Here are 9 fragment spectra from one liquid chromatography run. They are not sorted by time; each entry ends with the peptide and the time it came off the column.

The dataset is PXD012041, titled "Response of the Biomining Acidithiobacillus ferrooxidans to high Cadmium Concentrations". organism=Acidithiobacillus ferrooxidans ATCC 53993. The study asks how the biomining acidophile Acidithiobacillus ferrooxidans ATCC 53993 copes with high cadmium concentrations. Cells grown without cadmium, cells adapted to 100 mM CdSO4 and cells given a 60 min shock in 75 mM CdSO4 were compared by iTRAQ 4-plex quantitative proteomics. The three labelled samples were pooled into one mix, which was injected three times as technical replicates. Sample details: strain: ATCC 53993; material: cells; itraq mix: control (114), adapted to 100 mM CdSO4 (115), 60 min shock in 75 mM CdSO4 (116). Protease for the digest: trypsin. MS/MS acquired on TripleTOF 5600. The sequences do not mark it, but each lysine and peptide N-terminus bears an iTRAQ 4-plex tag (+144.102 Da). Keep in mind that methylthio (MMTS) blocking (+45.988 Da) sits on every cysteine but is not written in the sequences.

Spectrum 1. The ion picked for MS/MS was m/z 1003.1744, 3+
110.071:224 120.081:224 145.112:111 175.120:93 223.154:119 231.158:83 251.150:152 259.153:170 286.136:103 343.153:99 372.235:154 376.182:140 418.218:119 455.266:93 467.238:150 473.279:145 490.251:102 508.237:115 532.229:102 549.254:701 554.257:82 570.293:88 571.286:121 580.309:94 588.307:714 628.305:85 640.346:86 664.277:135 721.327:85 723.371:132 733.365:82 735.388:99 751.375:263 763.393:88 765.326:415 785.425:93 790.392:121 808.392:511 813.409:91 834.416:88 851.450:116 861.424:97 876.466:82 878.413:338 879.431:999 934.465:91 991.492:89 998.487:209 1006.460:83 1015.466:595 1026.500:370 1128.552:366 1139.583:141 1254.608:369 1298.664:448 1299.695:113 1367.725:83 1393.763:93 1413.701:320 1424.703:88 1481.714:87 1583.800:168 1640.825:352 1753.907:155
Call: NLTDYGAFIDLGGIDGLLHITDMGWR
Certainty: confident
Other candidates: -
Assignments:
110.071 224 imm. H
120.081 224 imm. F
145.112 111 ?
175.120 93 y1
223.154 119 int. LH-28
231.158 83 a1
251.150 152 int. LH
259.153 170 b1
286.136 103 int. DLG
343.153 99 ?
372.235 154 b2
376.182 140 int. FID
418.218 119 y3
455.266 93 b3-18
467.238 150 ?
473.279 145 b3
490.251 102 ?
508.237 115 y8^2+
532.229 102 y4-17
549.254 701 y4
554.257 82 ?
570.293 88 b4-18
571.286 121 b4-17
580.309 94 ?
588.307 714 b4
628.305 85 ?
640.346 86 ?
664.277 135 y5
721.327 85 ?
723.371 132 ?
733.365 82 b5-18
735.388 99 ?
751.375 263 b5
763.393 88 ?
765.326 415 y6
785.425 93 ?
790.392 121 b6-18
808.392 511 b6
813.409 91 ?
834.416 88 ?
851.450 116 ?
861.424 97 b7-18
876.466 82 ?
878.413 338 y7
879.431 999 b7
934.465 91 ?
991.492 89 ?
998.487 209 ?
1006.460 83 ?
1015.466 595 y8
1026.500 370 b8
1128.552 366 y9
1139.583 141 b9
1254.608 369 b10
1298.664 448 y11
1299.695 113 ?
1367.725 83 ?
1393.763 93 ?
1413.701 320 y12
1424.703 88 b12
1481.714 87 b13
1583.800 168 y14
1640.825 352 y15
1753.907 155 y16
Elution time: 189.1 minutes

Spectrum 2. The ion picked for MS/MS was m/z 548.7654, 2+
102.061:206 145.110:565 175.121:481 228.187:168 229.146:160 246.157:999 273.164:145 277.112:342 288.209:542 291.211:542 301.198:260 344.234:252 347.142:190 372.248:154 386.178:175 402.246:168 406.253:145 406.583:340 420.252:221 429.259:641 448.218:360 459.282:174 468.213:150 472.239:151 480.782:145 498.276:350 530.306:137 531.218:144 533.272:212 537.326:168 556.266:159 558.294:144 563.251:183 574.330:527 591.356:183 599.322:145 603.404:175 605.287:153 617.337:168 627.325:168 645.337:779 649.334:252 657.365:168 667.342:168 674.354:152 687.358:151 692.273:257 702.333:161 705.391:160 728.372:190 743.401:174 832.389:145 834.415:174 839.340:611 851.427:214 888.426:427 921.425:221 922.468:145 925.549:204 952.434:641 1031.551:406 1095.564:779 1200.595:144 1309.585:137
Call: IFEDSDAR
Certainty: confident
Other candidates: -
Assignments:
102.061 206 ?
145.110 565 whole tag
175.121 481 y1
228.187 168 ?
229.146 160 ?
246.157 999 y2
273.164 145 ?
277.112 342 ?
288.209 542 ?
291.211 542 ?
301.198 260 ?
344.234 252 ?
347.142 190 ?
372.248 154 ?
386.178 175 ?
402.246 168 ?
406.253 145 ?
406.583 340 ?
420.252 221 ?
429.259 641 ?
448.218 360 y4
459.282 174 ?
468.213 150 ?
472.239 151 ?
480.782 145 ?
498.276 350 ?
530.306 137 ?
531.218 144 ?
533.272 212 ?
537.326 168 ?
556.266 159 ?
558.294 144 ?
563.251 183 y5
574.330 527 ?
591.356 183 ?
599.322 145 ?
603.404 175 ?
605.287 153 ?
617.337 168 ?
627.325 168 ?
645.337 779 ?
649.334 252 b4
657.365 168 ?
667.342 168 ?
674.354 152 ?
687.358 151 ?
692.273 257 y6
702.333 161 ?
705.391 160 ?
728.372 190 ?
743.401 174 ?
832.389 145 ?
834.415 174 ?
839.340 611 y7
851.427 214 ?
888.426 427 ?
921.425 221 ?
922.468 145 ?
925.549 204 ?
952.434 641 ?
1031.551 406 ?
1095.564 779 ?
1200.595 144 ?
1309.585 137 ?
Elution time: 42.1 minutes

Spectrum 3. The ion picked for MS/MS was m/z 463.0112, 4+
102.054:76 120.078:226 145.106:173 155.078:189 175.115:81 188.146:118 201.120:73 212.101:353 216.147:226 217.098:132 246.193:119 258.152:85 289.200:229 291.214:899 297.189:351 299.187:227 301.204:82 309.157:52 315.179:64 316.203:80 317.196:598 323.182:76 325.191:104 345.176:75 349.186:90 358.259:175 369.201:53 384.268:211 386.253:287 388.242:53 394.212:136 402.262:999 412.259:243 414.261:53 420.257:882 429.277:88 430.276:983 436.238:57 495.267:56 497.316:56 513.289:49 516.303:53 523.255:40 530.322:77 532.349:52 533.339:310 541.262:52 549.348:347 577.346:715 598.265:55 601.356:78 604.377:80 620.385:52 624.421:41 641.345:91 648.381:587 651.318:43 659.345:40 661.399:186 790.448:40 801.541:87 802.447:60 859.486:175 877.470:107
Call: ATLFAPGGISEGALEK
Certainty: confident
Other candidates: -
Assignments:
102.054 76 imm. E
120.078 226 imm. F
145.106 173 ?
155.078 189 ?
175.115 81 ?
188.146 118 ?
201.120 73 ?
212.101 353 int. PGG
216.147 226 b1
217.098 132 ?
246.193 119 ?
258.152 85 ?
289.200 229 a2
291.214 899 y1
297.189 351 ?
299.187 227 b2-18
301.204 82 ?
309.157 52 ?
315.179 64 ?
316.203 80 ?
317.196 598 b2
323.182 76 ?
325.191 104 ?
345.176 75 ?
349.186 90 ?
358.259 175 ?
369.201 53 ?
384.268 211 ?
386.253 287 ?
388.242 53 ?
394.212 136 ?
402.262 999 ?
412.259 243 ?
414.261 53 ?
420.257 882 y2
429.277 88 ?
430.276 983 b3
436.238 57 ?
495.267 56 ?
497.316 56 ?
513.289 49 ?
516.303 53 ?
523.255 40 ?
530.322 77 ?
532.349 52 ?
533.339 310 y3
541.262 52 int. PGGISE
549.348 347 a4
577.346 715 b4
598.265 55 ?
601.356 78 ?
604.377 80 y4
620.385 52 a5
624.421 41 ?
641.345 91 ?
648.381 587 b5
651.318 43 ?
659.345 40 ?
661.399 186 y5
790.448 40 y6
801.541 87 ?
802.447 60 b7
859.486 175 b8
877.470 107 y7
Elution time: 108.1 minutes

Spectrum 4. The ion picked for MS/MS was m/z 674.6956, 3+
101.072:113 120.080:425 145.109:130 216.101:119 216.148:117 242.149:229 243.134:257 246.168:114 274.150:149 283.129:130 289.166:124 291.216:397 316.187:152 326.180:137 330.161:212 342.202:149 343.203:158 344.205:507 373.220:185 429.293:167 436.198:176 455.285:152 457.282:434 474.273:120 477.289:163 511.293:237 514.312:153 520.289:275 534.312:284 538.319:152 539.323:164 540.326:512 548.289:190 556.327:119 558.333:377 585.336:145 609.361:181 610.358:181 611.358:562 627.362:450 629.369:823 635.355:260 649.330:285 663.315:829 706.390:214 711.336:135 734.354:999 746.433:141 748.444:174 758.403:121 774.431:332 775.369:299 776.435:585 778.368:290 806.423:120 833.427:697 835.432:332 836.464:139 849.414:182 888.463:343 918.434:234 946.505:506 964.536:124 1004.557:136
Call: AQGFDAVLIQEATGWK
Certainty: confident
Other candidates: -
Assignments:
101.072 113 ?
120.080 425 imm. F
145.109 130 whole tag
216.101 119 ?
216.148 117 b1
242.149 229 ?
243.134 257 ?
246.168 114 ?
274.150 149 ?
283.129 130 ?
289.166 124 ?
291.216 397 y1
316.187 152 ?
326.180 137 ?
330.161 212 ?
342.202 149 ?
343.203 158 ?
344.205 507 b2
373.220 185 ?
429.293 167 ?
436.198 176 ?
455.285 152 ?
457.282 434 ?
474.273 120 ?
477.289 163 y2
511.293 237 ?
514.312 153 ?
520.289 275 ?
534.312 284 y3
538.319 152 ?
539.323 164 ?
540.326 512 ?
548.289 190 b4
556.327 119 ?
558.333 377 ?
585.336 145 ?
609.361 181 ?
610.358 181 ?
611.358 562 ?
627.362 450 ?
629.369 823 ?
635.355 260 y4
649.330 285 ?
663.315 829 b5
706.390 214 y5
711.336 135 ?
734.354 999 b6
746.433 141 ?
748.444 174 ?
758.403 121 ?
774.431 332 ?
775.369 299 ?
776.435 585 ?
778.368 290 ?
806.423 120 ?
833.427 697 b7
835.432 332 y6
836.464 139 ?
849.414 182 ?
888.463 343 ?
918.434 234 ?
946.505 506 b8
964.536 124 ?
1004.557 136 ?
Elution time: 140.1 minutes

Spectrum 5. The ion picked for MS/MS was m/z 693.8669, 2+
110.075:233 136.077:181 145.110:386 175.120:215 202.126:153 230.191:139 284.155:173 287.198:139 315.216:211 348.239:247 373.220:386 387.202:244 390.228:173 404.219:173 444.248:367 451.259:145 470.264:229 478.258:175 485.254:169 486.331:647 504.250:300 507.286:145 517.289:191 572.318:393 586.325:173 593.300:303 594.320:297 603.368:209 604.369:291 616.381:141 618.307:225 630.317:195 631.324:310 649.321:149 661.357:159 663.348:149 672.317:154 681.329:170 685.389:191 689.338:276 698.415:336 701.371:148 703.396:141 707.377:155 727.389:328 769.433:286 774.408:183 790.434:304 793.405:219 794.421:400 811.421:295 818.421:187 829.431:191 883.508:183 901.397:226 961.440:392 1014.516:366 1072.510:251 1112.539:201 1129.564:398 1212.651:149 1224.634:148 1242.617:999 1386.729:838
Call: IDMNAPDVLVR
Certainty: confident
Other candidates: -
Assignments:
110.075 233 ?
136.077 181 ?
145.110 386 whole tag
175.120 215 y1
202.126 153 ?
230.191 139 ?
284.155 173 ?
287.198 139 ?
315.216 211 ?
348.239 247 ?
373.220 386 b2
387.202 244 ?
390.228 173 ?
404.219 173 ?
444.248 367 ?
451.259 145 ?
470.264 229 ?
478.258 175 ?
485.254 169 ?
486.331 647 y4
504.250 300 ?
507.286 145 ?
517.289 191 ?
572.318 393 ?
586.325 173 ?
593.300 303 ?
594.320 297 ?
603.368 209 ?
604.369 291 ?
616.381 141 ?
618.307 225 b4
630.317 195 ?
631.324 310 ?
649.321 149 ?
661.357 159 ?
663.348 149 ?
672.317 154 b5-17
681.329 170 ?
685.389 191 ?
689.338 276 b5
698.415 336 y6
701.371 148 ?
703.396 141 ?
707.377 155 ?
727.389 328 ?
769.433 286 ?
774.408 183 ?
790.434 304 ?
793.405 219 ?
794.421 400 ?
811.421 295 ?
818.421 187 ?
829.431 191 ?
883.508 183 y8
901.397 226 ?
961.440 392 ?
1014.516 366 ?
1072.510 251 ?
1112.539 201 y10-17
1129.564 398 y10
1212.651 149 b10
1224.634 148 ?
1242.617 999 ?
1386.729 838 ?
Elution time: 99.2 minutes

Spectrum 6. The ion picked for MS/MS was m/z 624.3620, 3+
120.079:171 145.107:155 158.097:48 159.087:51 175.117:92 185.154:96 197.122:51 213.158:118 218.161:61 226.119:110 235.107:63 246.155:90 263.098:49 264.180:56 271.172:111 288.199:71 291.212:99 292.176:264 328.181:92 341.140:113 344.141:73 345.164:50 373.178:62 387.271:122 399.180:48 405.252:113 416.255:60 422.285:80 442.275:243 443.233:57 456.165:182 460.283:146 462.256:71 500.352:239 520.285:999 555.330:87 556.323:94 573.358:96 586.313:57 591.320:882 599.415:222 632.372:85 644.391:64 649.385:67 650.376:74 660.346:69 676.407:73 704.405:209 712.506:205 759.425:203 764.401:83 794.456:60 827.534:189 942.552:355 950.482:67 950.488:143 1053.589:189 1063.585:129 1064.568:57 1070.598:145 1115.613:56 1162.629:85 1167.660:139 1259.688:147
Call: FIDALPQDDLVLVIR
Certainty: confident
Other candidates: -
Assignments:
120.079 171 imm. F
145.107 155 whole tag
158.097 48 ?
159.087 51 ?
175.117 92 y1
185.154 96 ?
197.122 51 ?
213.158 118 int. LV
218.161 61 ?
226.119 110 int. PQ
235.107 63 ?
246.155 90 ?
263.098 49 ?
264.180 56 a1
271.172 111 y2-17
288.199 71 y2
291.212 99 ?
292.176 264 b1
328.181 92 int. DLV
341.140 113 ?
344.141 73 int. DDL
345.164 50 ?
373.178 62 ?
387.271 122 y3
399.180 48 ?
405.252 113 b2
416.255 60 ?
422.285 80 ?
442.275 243 ?
443.233 57 ?
456.165 182 ?
460.283 146 ?
462.256 71 ?
500.352 239 y4
520.285 999 b3
555.330 87 ?
556.323 94 ?
573.358 96 ?
586.313 57 ?
591.320 882 b4
599.415 222 y5
632.372 85 y11-17^2+
644.391 64 ?
649.385 67 ?
650.376 74 ?
660.346 69 ?
676.407 73 y12^2+
704.405 209 b5
712.506 205 y6
759.425 203 ?
764.401 83 ?
794.456 60 ?
827.534 189 y7
942.552 355 y8
950.482 67 ?
950.488 143 ?
1053.589 189 y9-17
1063.585 129 ?
1064.568 57 ?
1070.598 145 y9
1115.613 56 ?
1162.629 85 ?
1167.660 139 y10
1259.688 147 ?
Elution time: 162.0 minutes

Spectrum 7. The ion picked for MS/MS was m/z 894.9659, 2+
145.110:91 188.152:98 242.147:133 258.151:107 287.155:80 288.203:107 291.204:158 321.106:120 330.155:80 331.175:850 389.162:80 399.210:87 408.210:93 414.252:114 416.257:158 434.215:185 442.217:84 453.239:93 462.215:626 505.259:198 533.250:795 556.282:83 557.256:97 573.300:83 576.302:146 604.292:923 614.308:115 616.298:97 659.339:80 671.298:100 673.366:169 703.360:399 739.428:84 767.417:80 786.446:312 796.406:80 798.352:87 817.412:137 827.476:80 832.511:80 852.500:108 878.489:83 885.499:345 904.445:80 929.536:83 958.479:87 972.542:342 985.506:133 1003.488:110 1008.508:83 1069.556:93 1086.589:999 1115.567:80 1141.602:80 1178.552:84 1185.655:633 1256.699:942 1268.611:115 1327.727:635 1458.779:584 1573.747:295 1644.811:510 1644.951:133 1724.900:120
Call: ADMAAVNSVIQEQLR
Certainty: confident
Other candidates: -
Assignments:
145.110 91 whole tag
188.152 98 a1
242.147 133 ?
258.151 107 ?
287.155 80 ?
288.203 107 y2
291.204 158 ?
321.106 120 ?
330.155 80 ?
331.175 850 b2
389.162 80 ?
399.210 87 ?
408.210 93 ?
414.252 114 ?
416.257 158 y3
434.215 185 a3
442.217 84 ?
453.239 93 ?
462.215 626 b3
505.259 198 a4
533.250 795 b4
556.282 83 ?
557.256 97 ?
573.300 83 ?
576.302 146 ?
604.292 923 b5
614.308 115 ?
616.298 97 ?
659.339 80 ?
671.298 100 ?
673.366 169 y5
703.360 399 b6
739.428 84 ?
767.417 80 ?
786.446 312 y6
796.406 80 ?
798.352 87 ?
817.412 137 b7
827.476 80 ?
832.511 80 ?
852.500 108 ?
878.489 83 ?
885.499 345 y7
904.445 80 b8
929.536 83 ?
958.479 87 ?
972.542 342 y8
985.506 133 b9-18
1003.488 110 b9
1008.508 83 ?
1069.556 93 y9-17
1086.589 999 y9
1115.567 80 ?
1141.602 80 ?
1178.552 84 ?
1185.655 633 y10
1256.699 942 y11
1268.611 115 ?
1327.727 635 y12
1458.779 584 y13
1573.747 295 ?
1644.811 510 ?
1644.951 133 ?
1724.900 120 ?
Elution time: 111.6 minutes

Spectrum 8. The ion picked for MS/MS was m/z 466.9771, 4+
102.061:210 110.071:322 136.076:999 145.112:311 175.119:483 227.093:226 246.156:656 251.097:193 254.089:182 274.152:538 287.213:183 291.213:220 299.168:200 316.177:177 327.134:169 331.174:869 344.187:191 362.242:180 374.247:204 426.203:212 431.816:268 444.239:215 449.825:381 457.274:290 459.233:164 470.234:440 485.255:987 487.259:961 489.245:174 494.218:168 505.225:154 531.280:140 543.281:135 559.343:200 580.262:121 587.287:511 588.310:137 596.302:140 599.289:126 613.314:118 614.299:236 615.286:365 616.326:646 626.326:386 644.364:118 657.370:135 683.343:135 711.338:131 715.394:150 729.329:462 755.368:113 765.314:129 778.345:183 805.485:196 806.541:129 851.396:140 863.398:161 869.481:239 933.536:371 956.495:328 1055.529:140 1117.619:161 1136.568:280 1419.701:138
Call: EGPGEDYSNREQIAR
Certainty: confident
Other candidates: -
Assignments:
102.061 210 ?
110.071 322 ?
136.076 999 imm. Y
145.112 311 ?
175.119 483 y1
227.093 226 ?
246.156 656 y2
251.097 193 ?
254.089 182 ?
274.152 538 b1
287.213 183 ?
291.213 220 ?
299.168 200 ?
316.177 177 ?
327.134 169 ?
331.174 869 b2
344.187 191 ?
362.242 180 ?
374.247 204 ?
426.203 212 ?
431.816 268 ?
444.239 215 ?
449.825 381 ?
457.274 290 ?
459.233 164 ?
470.234 440 ?
485.255 987 b4
487.259 961 y8^2+
489.245 174 ?
494.218 168 ?
505.225 154 ?
531.280 140 ?
543.281 135 ?
559.343 200 ?
580.262 121 ?
587.287 511 ?
588.310 137 ?
596.302 140 ?
599.289 126 ?
613.314 118 ?
614.299 236 b5
615.286 365 ?
616.326 646 ?
626.326 386 ?
644.364 118 ?
657.370 135 ?
683.343 135 ?
711.338 131 ?
715.394 150 ?
729.329 462 b6
755.368 113 ?
765.314 129 ?
778.345 183 ?
805.485 196 ?
806.541 129 ?
851.396 140 ?
863.398 161 ?
869.481 239 ?
933.536 371 ?
956.495 328 y8-17
1055.529 140 ?
1117.619 161 ?
1136.568 280 y9
1419.701 138 ?
Elution time: 36.4 minutes

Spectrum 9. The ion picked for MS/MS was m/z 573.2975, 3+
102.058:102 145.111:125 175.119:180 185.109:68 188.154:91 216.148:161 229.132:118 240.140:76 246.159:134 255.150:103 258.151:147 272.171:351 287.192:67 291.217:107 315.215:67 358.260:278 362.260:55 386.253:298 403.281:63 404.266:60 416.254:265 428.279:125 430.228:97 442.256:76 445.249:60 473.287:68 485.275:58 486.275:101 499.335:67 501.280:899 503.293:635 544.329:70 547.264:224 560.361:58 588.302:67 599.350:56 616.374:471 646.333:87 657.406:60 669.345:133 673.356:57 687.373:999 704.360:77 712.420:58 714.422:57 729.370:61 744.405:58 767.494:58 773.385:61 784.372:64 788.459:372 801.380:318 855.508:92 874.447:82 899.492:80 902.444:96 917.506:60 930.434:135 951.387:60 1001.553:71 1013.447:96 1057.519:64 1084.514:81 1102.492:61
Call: AGLDADNETALSGLAR
Certainty: confident
Other candidates: -
Assignments:
102.058 102 ?
145.111 125 whole tag
175.119 180 y1
185.109 68 ?
188.154 91 a1
216.148 161 b1
229.132 118 y2-17
240.140 76 ?
246.159 134 y2
255.150 103 ?
258.151 147 ?
272.171 351 ?
287.192 67 ?
291.217 107 ?
315.215 67 ?
358.260 278 a3
362.260 55 ?
386.253 298 b3
403.281 63 ?
404.266 60 ?
416.254 265 y4
428.279 125 ?
430.228 97 ?
442.256 76 ?
445.249 60 ?
473.287 68 a4
485.275 58 y5-18
486.275 101 y5-17
499.335 67 ?
501.280 899 b4
503.293 635 y5
544.329 70 ?
547.264 224 ?
560.361 58 ?
588.302 67 ?
599.350 56 y6-17
616.374 471 y6
646.333 87 ?
657.406 60 ?
669.345 133 b6-18
673.356 57 ?
687.373 999 ?
704.360 77 ?
712.420 58 ?
714.422 57 ?
729.370 61 ?
744.405 58 ?
767.494 58 ?
773.385 61 a7
784.372 64 b7-17
788.459 372 y8
801.380 318 b7
855.508 92 ?
874.447 82 ?
899.492 80 y9-18
902.444 96 ?
917.506 60 y9
930.434 135 b8
951.387 60 ?
1001.553 71 ?
1013.447 96 b9-18
1057.519 64 ?
1084.514 81 b10-18
1102.492 61 b10
Elution time: 84.0 minutes